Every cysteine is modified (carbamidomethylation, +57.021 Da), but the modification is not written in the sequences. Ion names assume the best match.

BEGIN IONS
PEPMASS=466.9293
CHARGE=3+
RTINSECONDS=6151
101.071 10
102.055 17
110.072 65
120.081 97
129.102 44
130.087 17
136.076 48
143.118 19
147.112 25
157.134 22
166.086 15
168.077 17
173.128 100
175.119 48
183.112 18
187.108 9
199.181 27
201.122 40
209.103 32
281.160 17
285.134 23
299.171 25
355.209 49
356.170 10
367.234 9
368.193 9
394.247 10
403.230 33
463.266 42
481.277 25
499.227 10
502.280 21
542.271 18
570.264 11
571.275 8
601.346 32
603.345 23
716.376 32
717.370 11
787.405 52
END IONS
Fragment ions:
- y1+ +K, 147.11
- y3+ +HA, 355.21
- y4+ +F, 502.28
- y5+ +V, 601.35
- y6+ +D, 716.38
- y7+ +A, 787.41
- b3+ +QGL, 299.17
- y1-H2O+, 129.10
- y1-NH3+, 130.09
- y2-NH3+, 201.12
- b2-H2O+, 168.08
- b3-H2O+, 281.16
- b4-H2O+, 394.25
- b5-H2O+, 481.28
- a1+, 101.07
- HA internal, 209.10
- FH internal, 285.13
- FHA internal, 356.17
- DVFH internal, 499.23
- Imm-H, 110.07
- Imm-F, 120.08
First choice: QGLISIADVFHAK 99%
Modifications: none
Precursor mass error: -0.4 ppm
Order not shown by the fragments: Q1-L3, I4-I6, H11-A12

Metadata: Fecal proteins reduced (DTT), alkylated (iodoacetamide), SP3 bead clean-up, trypsin digestion, two peptide elution fractions; nanoLC on Acclaim PepMap C18 coupled via TriVersa NanoMate to Q Exactive HF, full MS 350-1550 m/z at 120,000 resolution, label-free. enzyme=trypsin. These spectra were measured on Q Exactive HF.